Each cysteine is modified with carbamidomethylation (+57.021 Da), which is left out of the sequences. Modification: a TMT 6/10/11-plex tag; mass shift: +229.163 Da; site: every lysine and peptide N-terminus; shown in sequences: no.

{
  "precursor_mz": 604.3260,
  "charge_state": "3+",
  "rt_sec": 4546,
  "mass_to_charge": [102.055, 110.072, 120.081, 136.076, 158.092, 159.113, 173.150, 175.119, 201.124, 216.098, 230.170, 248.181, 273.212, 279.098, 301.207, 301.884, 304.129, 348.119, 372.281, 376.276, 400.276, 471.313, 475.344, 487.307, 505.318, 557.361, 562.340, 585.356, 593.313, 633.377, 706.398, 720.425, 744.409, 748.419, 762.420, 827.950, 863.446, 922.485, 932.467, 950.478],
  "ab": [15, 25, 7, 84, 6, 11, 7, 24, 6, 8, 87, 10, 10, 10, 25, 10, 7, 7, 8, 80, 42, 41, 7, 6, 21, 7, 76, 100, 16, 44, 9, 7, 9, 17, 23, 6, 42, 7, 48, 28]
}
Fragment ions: 102.06 (Imm-E); 136.08 (Imm-Y); 230.17 (whole tag); 273.21 (a1); 279.10 (int. YD); 301.21 (b1); 372.28 (a2); 376.28 (y1); 400.28 (b2); 471.31 (b3); 487.31 (y2-H2O); 505.32 (y2); 557.36 (a4); 562.34 (y3); 585.36 (b4); 633.38 (y4); 720.43 (a5); 744.41 (y5-H2O); 748.42 (b5); 762.42 (y5); 863.45 (b6); 922.49 (a7); 932.47 (b7-H2O); 950.48 (b7)
Candidates:
1. AVANYDSVEAGEK: 99%
Molecular formula: C73[13C]8H129N17[15N]2O27
Calculated mass: 1809.9514 Da
Precursor mass error: +2.6 ppm
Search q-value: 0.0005
Source protein: Peroxisomal multifunctional enzyme type 2 (Hsd17b4, P51660)
Position in protein: 69-81
Protein's organism: Mus musculus
Order taken from the database: none

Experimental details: Origin (species): Mus musculus. Experimental condition: material: heart; mixed conditions: sexes and strains or genotypes in one TMT set; fraction: 3. The digestion used trypsin. Instrument: Q Exactive HF, HCD.